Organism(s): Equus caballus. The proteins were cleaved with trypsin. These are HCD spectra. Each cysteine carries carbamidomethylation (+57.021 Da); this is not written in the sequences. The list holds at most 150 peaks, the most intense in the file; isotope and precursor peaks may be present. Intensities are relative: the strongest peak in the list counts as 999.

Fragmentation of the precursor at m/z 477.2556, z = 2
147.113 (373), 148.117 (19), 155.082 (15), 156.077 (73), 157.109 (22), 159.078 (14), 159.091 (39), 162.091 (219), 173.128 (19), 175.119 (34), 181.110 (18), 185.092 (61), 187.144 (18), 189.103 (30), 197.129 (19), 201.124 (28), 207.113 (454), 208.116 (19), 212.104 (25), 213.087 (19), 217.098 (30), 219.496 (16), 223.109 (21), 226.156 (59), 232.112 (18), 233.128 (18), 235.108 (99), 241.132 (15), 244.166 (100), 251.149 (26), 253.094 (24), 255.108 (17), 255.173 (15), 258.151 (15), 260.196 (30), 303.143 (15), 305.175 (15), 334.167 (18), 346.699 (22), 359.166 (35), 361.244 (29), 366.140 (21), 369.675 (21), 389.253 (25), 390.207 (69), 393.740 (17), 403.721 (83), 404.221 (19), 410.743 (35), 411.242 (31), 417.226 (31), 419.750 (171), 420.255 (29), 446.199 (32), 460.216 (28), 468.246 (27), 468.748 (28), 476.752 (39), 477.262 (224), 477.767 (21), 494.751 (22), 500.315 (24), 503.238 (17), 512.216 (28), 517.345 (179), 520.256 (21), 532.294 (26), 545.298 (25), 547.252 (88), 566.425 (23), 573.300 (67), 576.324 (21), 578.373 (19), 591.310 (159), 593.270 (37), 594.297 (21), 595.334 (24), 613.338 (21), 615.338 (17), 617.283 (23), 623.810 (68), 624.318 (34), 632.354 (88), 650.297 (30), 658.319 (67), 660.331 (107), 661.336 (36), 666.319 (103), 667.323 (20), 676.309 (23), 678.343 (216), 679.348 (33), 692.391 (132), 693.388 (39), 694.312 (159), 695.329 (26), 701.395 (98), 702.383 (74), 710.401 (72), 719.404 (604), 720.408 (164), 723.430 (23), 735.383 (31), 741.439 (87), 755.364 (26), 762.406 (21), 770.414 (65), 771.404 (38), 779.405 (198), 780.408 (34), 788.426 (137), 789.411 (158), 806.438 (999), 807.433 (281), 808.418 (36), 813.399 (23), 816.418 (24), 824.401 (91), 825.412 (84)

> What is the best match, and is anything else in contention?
{"FSSDRTIK": "99%"}

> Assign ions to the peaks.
[(147.113, "y1"), (148.117, "y1 M+1"), (207.113, "a2"), (208.116, "a2 M+1"), (217.098, "b2-H2O"), (235.108, "b2"), (260.196, "y2"), (359.166, "internal SDR"), (361.244, "y3"), (403.721, "y7(2+)"), (404.221, "y7(2+) M+1"), (446.199, "internal SSDR"), (460.216, "internal SDRT"), (468.246, "precursor-H2O(2+)"), (468.748, "precursor-NH3(2+)"), (500.315, "y4-NH3"), (517.345, "y4"), (593.270, "b5"), (666.319, "a6"), (667.323, "a6 M+1"), (676.309, "b6-H2O"), (694.312, "b6"), (701.395, "y6-H2O"), (702.383, "y6-NH3"), (719.404, "y6"), (720.408, "y6 M+1"), (788.426, "y7-H2O"), (789.411, "y7-NH3"), (806.438, "y7")]

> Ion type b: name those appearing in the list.
b2, b5 and b6.